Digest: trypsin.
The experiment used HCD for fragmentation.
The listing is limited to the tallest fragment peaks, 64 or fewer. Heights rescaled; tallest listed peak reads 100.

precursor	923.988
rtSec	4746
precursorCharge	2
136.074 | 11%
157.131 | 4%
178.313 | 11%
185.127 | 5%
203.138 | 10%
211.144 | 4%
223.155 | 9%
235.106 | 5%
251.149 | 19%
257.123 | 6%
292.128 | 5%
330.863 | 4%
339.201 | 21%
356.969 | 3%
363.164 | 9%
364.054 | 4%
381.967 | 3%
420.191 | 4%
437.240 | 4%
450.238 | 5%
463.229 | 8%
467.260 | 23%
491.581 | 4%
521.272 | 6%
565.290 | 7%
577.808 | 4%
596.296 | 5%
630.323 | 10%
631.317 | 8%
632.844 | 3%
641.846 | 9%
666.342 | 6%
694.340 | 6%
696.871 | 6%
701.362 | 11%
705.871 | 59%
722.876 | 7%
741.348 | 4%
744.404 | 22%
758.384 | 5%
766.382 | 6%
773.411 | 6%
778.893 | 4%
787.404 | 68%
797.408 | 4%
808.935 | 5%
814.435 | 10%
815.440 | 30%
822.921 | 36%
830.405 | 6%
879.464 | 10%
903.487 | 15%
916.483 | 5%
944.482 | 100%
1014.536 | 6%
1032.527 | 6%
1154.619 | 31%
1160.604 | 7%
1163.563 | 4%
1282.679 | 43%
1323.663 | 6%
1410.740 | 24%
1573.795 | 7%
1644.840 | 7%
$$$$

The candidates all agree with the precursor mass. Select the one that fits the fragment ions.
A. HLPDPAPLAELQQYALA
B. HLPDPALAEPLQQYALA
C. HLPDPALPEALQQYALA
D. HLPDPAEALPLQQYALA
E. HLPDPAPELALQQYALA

The answer is HLPDPALAEPLQQYALA, option B.

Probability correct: 99%
Peaks accounted for: 136.074 = immonium Y, 185.127 = y2-H2O, 203.138 = y2, 211.144 = internal LP, 223.155 = a2, 235.106 = internal YA, 251.149 = b2, 257.123 = internal QQ, 292.128 = internal QY, 339.201 = internal PLQ, 363.164 = internal QYA, 437.240 = y4, 463.229 = b4, 467.260 = internal PLQQ, 521.272 = b10(2+), 565.290 = y5, 577.808 = b11(2+), 630.323 = internal PLQQY, 631.317 = b6, 632.844 = b12-H2O(2+), 641.846 = b12(2+), 696.871 = b13-H2O(2+), 701.362 = internal PLQQYA, 705.871 = b13(2+), 744.404 = b7, 778.893 = b14-NH3(2+), 787.404 = b14(2+), 815.440 = b8, 822.921 = b15(2+), 879.464 = b16(2+), 903.487 = y8, 916.483 = a9, 944.482 = b9, 1014.536 = y9-H2O, 1032.527 = y9, 1154.619 = b11, 1282.679 = b12, 1410.740 = b13, 1573.795 = b14, 1644.840 = b15